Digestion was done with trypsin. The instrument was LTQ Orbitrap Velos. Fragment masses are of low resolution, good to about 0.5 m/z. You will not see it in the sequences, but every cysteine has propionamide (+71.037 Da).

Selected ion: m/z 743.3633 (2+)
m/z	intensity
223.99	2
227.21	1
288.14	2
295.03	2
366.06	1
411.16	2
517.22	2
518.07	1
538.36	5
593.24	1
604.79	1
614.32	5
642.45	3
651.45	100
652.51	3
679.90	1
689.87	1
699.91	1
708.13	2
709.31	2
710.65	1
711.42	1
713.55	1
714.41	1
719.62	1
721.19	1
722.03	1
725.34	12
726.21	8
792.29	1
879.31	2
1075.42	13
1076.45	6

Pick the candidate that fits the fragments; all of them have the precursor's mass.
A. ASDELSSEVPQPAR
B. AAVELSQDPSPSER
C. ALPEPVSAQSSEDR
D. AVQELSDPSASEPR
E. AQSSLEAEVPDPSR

Which one? C, ALPEPVSAQSSEDR. How many b and y ions match? 2 for A, 1 for B, 9 for C, 1 for D and 1 for E.

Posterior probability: 99%
Ion assignments:
651.45 y12²⁺
1075.42 y10
1076.45 y10 iso1
538.36 y10²⁺
642.45 y12-H2O²⁺
708.13 y13²⁺
879.31 y8